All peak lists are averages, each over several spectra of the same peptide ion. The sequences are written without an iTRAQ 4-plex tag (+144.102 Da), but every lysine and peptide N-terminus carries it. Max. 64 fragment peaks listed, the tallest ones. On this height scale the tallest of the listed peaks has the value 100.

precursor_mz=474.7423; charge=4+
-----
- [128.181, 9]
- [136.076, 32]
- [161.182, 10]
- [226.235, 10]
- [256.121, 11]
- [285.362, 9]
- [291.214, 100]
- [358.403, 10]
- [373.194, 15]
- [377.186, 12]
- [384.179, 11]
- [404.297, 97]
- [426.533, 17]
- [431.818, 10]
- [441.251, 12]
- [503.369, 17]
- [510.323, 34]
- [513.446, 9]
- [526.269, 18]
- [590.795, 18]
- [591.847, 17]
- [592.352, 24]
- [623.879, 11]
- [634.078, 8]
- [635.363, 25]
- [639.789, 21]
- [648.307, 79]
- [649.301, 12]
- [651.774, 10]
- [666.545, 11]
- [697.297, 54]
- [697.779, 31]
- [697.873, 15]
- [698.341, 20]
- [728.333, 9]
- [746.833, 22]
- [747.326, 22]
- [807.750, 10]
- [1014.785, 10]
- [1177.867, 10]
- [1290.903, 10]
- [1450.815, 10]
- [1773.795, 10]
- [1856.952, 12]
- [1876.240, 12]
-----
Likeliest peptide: NNSS[Phospho]SYKEDVIK
Assignment confidence: 0.50
Alternatives: NNS[Phospho]SSYKEDVIK, 0.35; NNSSS[Phospho]YKEDVIK, 0.15
Localization is not certain.
Matched peaks, taking the likeliest candidate: y1 at 291.214, y2 at 404.297, y3 at 503.369, y6²⁺ at 510.323, y7²⁺ at 591.847, y8²⁺ at 635.363, b2 at 373.194, b8²⁺ at 639.789, b9²⁺ at 697.297, b10²⁺ at 746.833, b7-H3PO4²⁺ at 526.269, b8-H3PO4²⁺ at 590.795, b9-H3PO4²⁺ at 648.307, Y immonium at 136.076, y7²⁺+i at 592.352, b10²⁺+i at 747.326

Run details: The sample under study is from Plasmodium falciparum. Peptides were fragmented with HCD.